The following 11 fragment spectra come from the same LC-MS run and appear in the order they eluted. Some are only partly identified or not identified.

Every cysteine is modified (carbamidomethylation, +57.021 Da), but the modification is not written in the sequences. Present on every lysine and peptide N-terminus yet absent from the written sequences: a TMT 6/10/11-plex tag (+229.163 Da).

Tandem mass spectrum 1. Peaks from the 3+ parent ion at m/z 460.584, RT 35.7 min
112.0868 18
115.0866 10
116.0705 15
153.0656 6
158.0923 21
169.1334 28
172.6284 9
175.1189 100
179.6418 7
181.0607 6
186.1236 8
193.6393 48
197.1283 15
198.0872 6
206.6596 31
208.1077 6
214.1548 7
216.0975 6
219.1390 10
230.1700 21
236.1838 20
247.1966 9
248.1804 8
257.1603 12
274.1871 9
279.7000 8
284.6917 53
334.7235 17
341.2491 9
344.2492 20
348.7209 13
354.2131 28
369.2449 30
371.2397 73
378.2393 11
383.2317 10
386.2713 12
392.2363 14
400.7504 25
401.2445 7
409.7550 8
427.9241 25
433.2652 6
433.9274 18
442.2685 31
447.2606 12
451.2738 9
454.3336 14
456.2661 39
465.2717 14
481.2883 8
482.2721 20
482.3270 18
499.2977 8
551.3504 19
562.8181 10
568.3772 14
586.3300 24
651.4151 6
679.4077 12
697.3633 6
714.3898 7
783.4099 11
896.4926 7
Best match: RIS[+79.9663]QSQPVR
Estimated confidence: high
Runners-up: none found
Mods: phosphorylation on S3 | Protein: E3 ubiquitin-protein ligase UBR5 (UBR5, O95071) | Order not fixed by the main ion series: I2-S3
Matched peaks: 112.0868: imm. R-NH3, 158.0923: y1-NH3, 169.1334: internal-PV-CO, 175.1189: y1, 186.1236: y3++, 193.6393: b1++, 197.1283: internal-PV, 198.0872: internal-QS-H2O, 216.0975: internal-QS, 230.1700: tag ion, 257.1603: y2-NH3, 274.1871: y2, 284.6917: b3-H3PO4++, 348.7209: b4-H3PO4++, 354.2131: y3-NH3, 371.2397: y3, 386.2713: b1, 392.2363: b5-H3PO4++, 427.9241: precursor-H3PO4+++, 456.2661: b6-H3PO4++, 481.2883: y4-H2O, 482.2721: y4-NH3, 482.3270: b2-NH3, 499.2977: y4, 568.3772: b3-H3PO4, 586.3300: y5, 697.3633: y6-NH3, 714.3898: y6, 783.4099: y7-H3PO4, 896.4926: y8-H3PO4

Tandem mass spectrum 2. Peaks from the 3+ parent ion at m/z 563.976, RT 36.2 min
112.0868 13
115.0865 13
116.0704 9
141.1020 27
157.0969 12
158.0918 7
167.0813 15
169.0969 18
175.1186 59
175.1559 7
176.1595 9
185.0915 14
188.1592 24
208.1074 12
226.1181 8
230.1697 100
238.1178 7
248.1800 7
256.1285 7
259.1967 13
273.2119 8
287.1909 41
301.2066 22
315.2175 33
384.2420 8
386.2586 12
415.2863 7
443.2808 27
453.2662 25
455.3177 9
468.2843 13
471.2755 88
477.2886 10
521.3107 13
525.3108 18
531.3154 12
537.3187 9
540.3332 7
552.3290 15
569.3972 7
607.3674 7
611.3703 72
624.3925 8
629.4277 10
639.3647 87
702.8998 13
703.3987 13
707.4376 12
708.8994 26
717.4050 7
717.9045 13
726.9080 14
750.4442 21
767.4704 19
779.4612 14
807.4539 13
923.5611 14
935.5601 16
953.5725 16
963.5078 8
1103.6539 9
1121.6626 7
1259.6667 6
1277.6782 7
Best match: GPSPAPASS[+79.9663]PKR
Estimated confidence: fairly high
Runners-up: GPSPAPAS[+79.9663]SPKR (very low)
The fragments leave the site open.
Mods: phosphorylation on S9 | Protein: Splicing factor, arginine/serine-rich 19 (SCAF1, Q9H7N4) | Order not fixed by the main ion series: P4-A5, P6-A7, S8-S9, P10-K11
Matched peaks under the best match: 112.0868: imm. R-NH3, 158.0918: y1-NH3, 175.1186: y1, 230.1697: tag ion, 238.1178: internal-SPA-H2O, 256.1285: internal-SPA, 259.1967: a1, 287.1909: b1, 315.2175: y3++, 384.2420: b2, 443.2808: a3, 453.2662: b3-H2O, 471.2755: b3, 477.2886: y7-H3PO4++, 531.3154: precursor-H3PO4+++, 611.3703: a5, 629.4277: y3, 639.3647: b5, 779.4612: a7, 807.4539: b7, 953.5725: y7-H3PO4, 963.5078: b9-H3PO4, 1121.6626: y9-H3PO4

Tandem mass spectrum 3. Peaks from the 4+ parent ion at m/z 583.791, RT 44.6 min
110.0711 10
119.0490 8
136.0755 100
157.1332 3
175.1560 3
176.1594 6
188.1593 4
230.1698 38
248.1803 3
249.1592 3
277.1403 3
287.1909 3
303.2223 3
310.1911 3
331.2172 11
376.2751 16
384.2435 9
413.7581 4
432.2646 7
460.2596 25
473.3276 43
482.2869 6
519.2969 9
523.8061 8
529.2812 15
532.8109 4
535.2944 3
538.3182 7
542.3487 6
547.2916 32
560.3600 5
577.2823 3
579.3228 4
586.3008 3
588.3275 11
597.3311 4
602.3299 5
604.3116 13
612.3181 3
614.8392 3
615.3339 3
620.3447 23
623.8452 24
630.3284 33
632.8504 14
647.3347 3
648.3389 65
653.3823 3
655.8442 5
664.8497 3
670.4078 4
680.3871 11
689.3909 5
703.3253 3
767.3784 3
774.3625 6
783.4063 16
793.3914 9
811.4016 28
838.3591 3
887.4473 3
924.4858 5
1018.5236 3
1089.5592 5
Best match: TESTYLAEM[+15.9949]HRQS[+79.9663]PK
Estimated confidence: high
Runners-up: none found
Mods: oxidation on M9 and phosphorylation on S13 | Protein: Protein Aster-B (GRAMD1B, Q3KR37) | Order not fixed by the main ion series: A7-S13
Matched peaks: 110.0711: imm. H, 136.0755: imm. Y, 230.1698: tag ion, 303.2223: a1, 331.2172: b1, 376.2751: y1, 413.7581: y5-H3PO4++, 432.2646: a2, 460.2596: b2, 473.3276: y2, 482.2869: y6-H3PO4++, 519.2969: a3, 529.2812: b3-H2O, 542.3487: y3-H3PO4, 547.2916: b3, 620.3447: a4, 630.3284: b4-H2O, 648.3389: b4, 655.8442: y9-H3PO4++, 670.4078: y4-H3PO4, 774.3625: b11-NH3++, 783.4063: a5, 793.3914: b5-H2O, 811.4016: b5, 924.4858: b6

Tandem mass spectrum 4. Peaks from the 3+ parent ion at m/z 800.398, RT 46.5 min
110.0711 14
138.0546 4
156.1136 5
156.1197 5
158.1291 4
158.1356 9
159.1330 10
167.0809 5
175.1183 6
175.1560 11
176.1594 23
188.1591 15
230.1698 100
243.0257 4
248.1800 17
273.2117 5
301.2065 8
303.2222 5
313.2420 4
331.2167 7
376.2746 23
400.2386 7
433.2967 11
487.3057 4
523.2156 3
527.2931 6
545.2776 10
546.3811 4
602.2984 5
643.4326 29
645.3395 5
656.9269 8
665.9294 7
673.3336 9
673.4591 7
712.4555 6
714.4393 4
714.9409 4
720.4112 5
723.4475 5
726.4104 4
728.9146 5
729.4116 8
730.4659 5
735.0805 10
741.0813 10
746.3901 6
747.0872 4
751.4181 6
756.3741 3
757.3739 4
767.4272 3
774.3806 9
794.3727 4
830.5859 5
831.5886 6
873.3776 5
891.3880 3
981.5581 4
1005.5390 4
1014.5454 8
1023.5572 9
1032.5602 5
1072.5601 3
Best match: TS[+79.9663]SSSDDSKRS[+79.9663]PLGK
Estimated confidence: low
Runners-up: TSS[+79.9663]SSDDSKRS[+79.9663]PLGK (very low); TSSS[+79.9663]SDDSKRS[+79.9663]PLGK (very low); TSSSS[+79.9663]DDSKRS[+79.9663]PLGK (very low)
The fragments leave the site open.
Matched peaks under the best match: 230.1698: tag ion, 303.2222: a1, 331.2167: b1, 376.2746: y1, 400.2386: b2-H3PO4, 433.2967: y2, 546.3811: y3, 643.4326: y4, 656.9269: y8-H3PO4++, 712.4555: y5-H3PO4, 714.4393: y9-H3PO4++, 714.9409: y9-H3PO4++ iso1, 746.3901: b10-H3PO4++, 891.3880: b7-H3PO4

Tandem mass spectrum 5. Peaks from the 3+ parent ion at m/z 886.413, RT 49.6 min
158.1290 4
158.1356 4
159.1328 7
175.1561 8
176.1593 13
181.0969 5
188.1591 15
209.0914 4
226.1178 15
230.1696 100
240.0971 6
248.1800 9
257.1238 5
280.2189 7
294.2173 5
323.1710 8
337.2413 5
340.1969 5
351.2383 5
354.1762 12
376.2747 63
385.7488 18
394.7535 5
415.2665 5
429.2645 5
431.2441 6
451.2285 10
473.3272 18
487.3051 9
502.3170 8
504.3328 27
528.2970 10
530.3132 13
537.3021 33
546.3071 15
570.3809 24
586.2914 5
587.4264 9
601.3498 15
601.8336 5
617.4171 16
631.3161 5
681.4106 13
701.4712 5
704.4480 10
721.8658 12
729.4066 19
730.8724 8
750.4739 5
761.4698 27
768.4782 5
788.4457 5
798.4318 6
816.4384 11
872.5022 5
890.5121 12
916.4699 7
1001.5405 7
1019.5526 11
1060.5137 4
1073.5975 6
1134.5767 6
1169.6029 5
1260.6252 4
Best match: KNS[+79.9663]STDQGS[+79.9663]DEEGSLQK
Estimated confidence: low
Runners-up: KNSS[+79.9663]TDQGS[+79.9663]DEEGSLQK (very low)
The fragments leave the site open.
Protein: General transcription factor 3C polypeptide 1 (GTF3C1, Q12789)
Matched peaks under the best match: 230.1696: tag ion, 294.2173: b1++, 351.2383: b2++, 376.2747: y1, 385.7488: b3-H3PO4++, 429.2645: b4-H3PO4++, 487.3051: y2-NH3, 504.3328: y2, 537.3021: b6-H3PO4++, 586.2914: b6++, 587.4264: b1, 617.4171: y3, 701.4712: b2, 704.4480: y4, 761.4698: y5, 872.5022: y6-H2O, 890.5121: y6, 1001.5405: y7-H2O, 1019.5526: y7, 1073.5975: b6-H3PO4, 1134.5767: y8, 1260.6252: y10-H3PO4

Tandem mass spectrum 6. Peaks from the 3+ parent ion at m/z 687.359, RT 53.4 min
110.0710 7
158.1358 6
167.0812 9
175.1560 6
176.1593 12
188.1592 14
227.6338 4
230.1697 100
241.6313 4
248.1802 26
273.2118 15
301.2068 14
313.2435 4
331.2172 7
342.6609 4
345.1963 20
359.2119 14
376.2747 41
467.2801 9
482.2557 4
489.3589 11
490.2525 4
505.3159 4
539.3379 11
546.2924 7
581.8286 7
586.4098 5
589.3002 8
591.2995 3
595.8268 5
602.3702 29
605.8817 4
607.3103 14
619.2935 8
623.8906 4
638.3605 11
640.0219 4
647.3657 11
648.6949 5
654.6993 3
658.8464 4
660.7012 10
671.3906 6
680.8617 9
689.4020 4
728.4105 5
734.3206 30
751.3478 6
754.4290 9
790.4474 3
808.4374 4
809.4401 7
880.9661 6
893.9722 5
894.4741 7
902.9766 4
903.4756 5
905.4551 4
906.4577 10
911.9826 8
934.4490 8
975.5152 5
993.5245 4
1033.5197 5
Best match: EMEDKVTS[+79.9663]PEK
Estimated confidence: low
Runners-up: EMEDKVT[+79.9663]SPEK (low)
The fragments leave the site open.
Protein: cAMP-regulated phosphoprotein 19 (ARPP19, P56211)
Matched peaks under the best match: 230.1697: tag ion, 331.2172: a1, 359.2119: b1, 376.2747: y1, 490.2525: b2, 505.3159: y2, 546.2924: b5++, 591.2995: a3, 595.8268: b6++, 602.3702: y3, 619.2935: b3, 654.6993: precursor-H3PO4+++, 671.3906: y4-H3PO4, 680.8617: b8-H3PO4++, 734.3206: b4

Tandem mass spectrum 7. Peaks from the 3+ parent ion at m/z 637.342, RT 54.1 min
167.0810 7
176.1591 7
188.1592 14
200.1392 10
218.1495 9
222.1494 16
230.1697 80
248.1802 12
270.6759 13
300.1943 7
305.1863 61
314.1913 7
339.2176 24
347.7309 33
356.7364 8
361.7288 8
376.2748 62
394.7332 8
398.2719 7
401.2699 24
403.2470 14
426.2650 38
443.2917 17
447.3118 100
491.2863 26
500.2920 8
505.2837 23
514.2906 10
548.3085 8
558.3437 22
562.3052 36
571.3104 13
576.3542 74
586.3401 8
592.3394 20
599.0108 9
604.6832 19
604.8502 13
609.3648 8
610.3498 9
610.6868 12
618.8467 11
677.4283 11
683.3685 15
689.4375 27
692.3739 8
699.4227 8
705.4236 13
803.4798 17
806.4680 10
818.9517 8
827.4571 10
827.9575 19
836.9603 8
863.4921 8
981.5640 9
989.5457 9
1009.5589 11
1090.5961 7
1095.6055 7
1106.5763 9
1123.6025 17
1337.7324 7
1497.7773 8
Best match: GRPS[+79.9663]LTGENLEAK
Estimated confidence: high
Runners-up: none found
Mods: phosphorylation on S4 | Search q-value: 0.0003 | Protein: Uncharacterized protein KIAA1671 (KIAA1671, Q9BY89) | Order not fixed by the main ion series: G1-R2, S4-L5, G7-E8
Matched peaks: 222.1494: b2++, 230.1697: tag ion, 270.6759: b3++, 305.1863: b4-H3PO4++, 361.7288: b5-H3PO4++, 376.2748: y1, 426.2650: b2-NH3, 443.2917: b2, 447.3118: y2, 505.2837: b8-H3PO4++, 558.3437: y3-H2O, 562.3052: b9-H3PO4++, 576.3542: y3, 604.6832: precursor-H3PO4+++, 609.3648: b4-H3PO4, 618.8467: b10-H3PO4++, 683.3685: b11-H3PO4++, 689.4375: y4, 803.4798: y5, 989.5457: y7, 1009.5589: b8-H3PO4, 1090.5961: y8, 1123.6025: b9-H3PO4

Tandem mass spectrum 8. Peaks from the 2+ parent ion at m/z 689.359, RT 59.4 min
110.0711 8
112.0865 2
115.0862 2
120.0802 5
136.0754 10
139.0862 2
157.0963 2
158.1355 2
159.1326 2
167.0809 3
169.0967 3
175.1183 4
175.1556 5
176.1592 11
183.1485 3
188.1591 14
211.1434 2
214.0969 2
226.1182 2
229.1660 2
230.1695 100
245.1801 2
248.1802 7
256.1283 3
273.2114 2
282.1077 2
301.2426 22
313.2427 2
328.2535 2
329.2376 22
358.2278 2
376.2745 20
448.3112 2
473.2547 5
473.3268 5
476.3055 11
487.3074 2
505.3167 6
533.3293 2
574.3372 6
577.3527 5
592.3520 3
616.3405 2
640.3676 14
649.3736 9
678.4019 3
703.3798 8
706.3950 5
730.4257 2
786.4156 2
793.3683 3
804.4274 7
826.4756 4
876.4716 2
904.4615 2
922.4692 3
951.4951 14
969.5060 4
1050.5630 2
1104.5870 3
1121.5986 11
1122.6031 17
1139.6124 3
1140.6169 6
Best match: VFTES[+79.9663]EK
Estimated confidence: high
Runners-up: none found
Mods: phosphorylation on S5 | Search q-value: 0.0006 | Protein: Semaphorin-4B (SEMA4B, Q9NPR2) | Order not fixed by the main ion series: none
Matched peaks: 120.0802: imm. F, 230.1695: tag ion, 301.2426: a1, 329.2376: b1, 376.2745: y1, 448.3112: a2, 476.3055: b2, 487.3074: y2-H2O, 505.3167: y2, 574.3372: y3-H3PO4, 577.3527: b3, 640.3676: precursor-H3PO4++, 678.4019: a4, 703.3798: y4-H3PO4, 706.3950: b4, 804.4274: y5-H3PO4, 904.4615: b6-H3PO4, 951.4951: y6-H3PO4

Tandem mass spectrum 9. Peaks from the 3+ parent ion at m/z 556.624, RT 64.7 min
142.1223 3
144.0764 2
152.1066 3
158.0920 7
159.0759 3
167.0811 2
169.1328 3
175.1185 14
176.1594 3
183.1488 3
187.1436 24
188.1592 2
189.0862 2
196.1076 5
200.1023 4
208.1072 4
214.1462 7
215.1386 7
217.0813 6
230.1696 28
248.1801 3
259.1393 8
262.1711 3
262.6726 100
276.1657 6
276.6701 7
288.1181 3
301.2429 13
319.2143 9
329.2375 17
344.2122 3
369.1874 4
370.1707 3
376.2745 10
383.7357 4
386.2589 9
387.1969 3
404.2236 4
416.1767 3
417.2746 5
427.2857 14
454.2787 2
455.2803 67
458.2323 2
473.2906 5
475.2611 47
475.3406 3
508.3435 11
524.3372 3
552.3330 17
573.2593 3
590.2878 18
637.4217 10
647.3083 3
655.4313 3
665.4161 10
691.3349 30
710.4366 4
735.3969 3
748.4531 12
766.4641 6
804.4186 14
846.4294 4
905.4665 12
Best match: VGS[+79.9663]PLTLTDAQTR
Estimated confidence: high
Runners-up: none found
Mods: phosphorylation on S3 | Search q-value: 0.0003 | Protein: Plakophilin-4 (PKP4, Q99569) | Order not fixed by the main ion series: S3-L5
Matched peaks: 158.0920: y1-NH3, 175.1185: y1, 187.1436: internal-LT-CO, 189.0862: internal-TD-CO, 200.1023: internal-AQ, 215.1386: internal-LT, 217.0813: internal-TD, 230.1696: tag ion, 259.1393: y2-NH3, 276.1657: y2, 288.1181: internal-TDA, 301.2429: a1, 329.2375: b1, 386.2589: b2, 387.1969: y3-NH3, 404.2236: y3, 416.1767: internal-TDAQ, 455.2803: b3-H3PO4, 458.2323: y4-NH3, 475.2611: y4, 552.3330: b4-H3PO4, 573.2593: y5-NH3, 590.2878: y5, 665.4161: b5-H3PO4, 691.3349: y6, 766.4641: b6-H3PO4, 804.4186: y7, 846.4294: b6-H2O, 905.4665: y8

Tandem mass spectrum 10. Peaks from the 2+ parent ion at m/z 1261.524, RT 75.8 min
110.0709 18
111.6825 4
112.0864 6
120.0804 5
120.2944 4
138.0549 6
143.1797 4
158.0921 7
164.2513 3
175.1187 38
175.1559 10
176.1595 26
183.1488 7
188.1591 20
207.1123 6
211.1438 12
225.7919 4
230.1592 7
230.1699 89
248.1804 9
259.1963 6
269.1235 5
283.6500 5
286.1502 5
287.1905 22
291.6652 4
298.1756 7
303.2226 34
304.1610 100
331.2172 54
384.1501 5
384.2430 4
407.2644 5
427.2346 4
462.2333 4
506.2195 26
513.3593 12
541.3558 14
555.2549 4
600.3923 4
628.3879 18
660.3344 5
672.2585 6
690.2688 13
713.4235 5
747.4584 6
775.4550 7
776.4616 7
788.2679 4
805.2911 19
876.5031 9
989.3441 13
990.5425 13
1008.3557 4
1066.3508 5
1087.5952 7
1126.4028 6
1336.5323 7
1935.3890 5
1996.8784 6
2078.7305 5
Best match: TPLSFTNPLHS[+79.9663]DDS[+79.9663]DSDER
Estimated confidence: high
Runners-up: none found
Mods: phosphorylation on S11 and phosphorylation on S14 | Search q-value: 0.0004 | Protein: Tyrosine-protein phosphatase non-receptor type 12 (PTPN12, Q05209) | Order not fixed by the main ion series: P2-L3, L9-D15, S16-D17
Matched peaks: 110.0709: imm. H, 112.0864: imm. R-NH3, 120.0804: imm. F, 158.0921: y1-NH3, 175.1187: y1, 183.1488: internal-PL-CO, 211.1438: internal-PL, 230.1699: tag ion, 286.1502: y2-H2O, 298.1756: internal-PLS, 303.2226: a1, 304.1610: y2, 331.2172: b1, 506.2195: y4, 513.3593: a3, 541.3558: b3, 600.3923: a4, 628.3879: b4, 660.3344: internal-PLSFTN, 690.2688: y6-H3PO4, 747.4584: a5, 775.4550: b5, 805.2911: y7-H3PO4, 876.5031: b6, 990.5425: b7, 1087.5952: b8

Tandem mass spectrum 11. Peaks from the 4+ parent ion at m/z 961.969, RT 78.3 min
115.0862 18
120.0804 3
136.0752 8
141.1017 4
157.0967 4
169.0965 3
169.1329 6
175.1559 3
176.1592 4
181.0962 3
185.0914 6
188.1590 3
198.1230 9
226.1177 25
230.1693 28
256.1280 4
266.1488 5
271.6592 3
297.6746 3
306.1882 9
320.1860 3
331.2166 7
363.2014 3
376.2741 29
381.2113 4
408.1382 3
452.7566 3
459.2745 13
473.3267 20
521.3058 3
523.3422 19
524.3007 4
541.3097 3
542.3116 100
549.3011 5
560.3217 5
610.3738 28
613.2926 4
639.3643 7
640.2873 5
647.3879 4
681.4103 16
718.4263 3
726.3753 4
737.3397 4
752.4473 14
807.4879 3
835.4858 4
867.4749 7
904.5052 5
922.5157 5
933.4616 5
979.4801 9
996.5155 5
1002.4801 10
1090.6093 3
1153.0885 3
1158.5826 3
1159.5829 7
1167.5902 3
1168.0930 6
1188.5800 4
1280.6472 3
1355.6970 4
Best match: TQT[+79.9663]PPVSPAPQPTEERLPSS[+79.9663]PVYEDAASFK
Estimated confidence: medium
Runners-up: TQT[+79.9663]PPVSPAPQPTEERLPS[+79.9663]SPVYEDAASFK (very low); TQT[+79.9663]PPVSPAPQPT[+79.9663]EERLPSSPVYEDAASFK (very low)
The fragments leave the site open.
Protein: Src substrate cortactin (CTTN, Q14247)
Matched peaks under the best match: 120.0804: imm. F, 136.0752: imm. Y, 141.1017: internal-PA-CO, 157.0967: internal-SP-CO, 169.0965: internal-PA, 185.0914: internal-SP, 198.1230: internal-PQ-CO, 226.1177: internal-PQ, 230.1693: tag ion, 256.1280: internal-SPA, 266.1488: internal-PAP, 331.2166: b1, 376.2741: y1, 381.2113: internal-PPVS, 408.1382: internal-YED, 459.2745: b2, 523.3422: y2, 542.3116: b3-H3PO4, 549.3011: internal-PPVSPA, 610.3738: y3, 613.2926: internal-PTEER, 639.3643: b4-H3PO4, 640.2873: b3, 681.4103: y4, 726.3753: internal-PTEERL, 737.3397: b4, 752.4473: y5, 835.4858: b6-H3PO4, 867.4749: y6, 922.5157: b7-H3PO4, 933.4616: b6, 979.4801: y7-NH3, 996.5155: y7, 1002.4801: b7-H2O, 1090.6093: b9-H3PO4, 1159.5829: y8, 1167.5902: y19-H3PO4++, 1168.0930: y19-H3PO4++ iso1, 1188.5800: b9, 1355.6970: y10

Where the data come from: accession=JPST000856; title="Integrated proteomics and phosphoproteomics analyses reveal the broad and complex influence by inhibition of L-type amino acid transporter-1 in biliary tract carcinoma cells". The sample under study is from Homo sapiens. Recorded for this sample: strain: KKU-100; material: biliary tract cancer cells; extract: IMAC phosphopeptide enrichment. Proteins were proteolysed with trypsin. The data come from Q Exactive.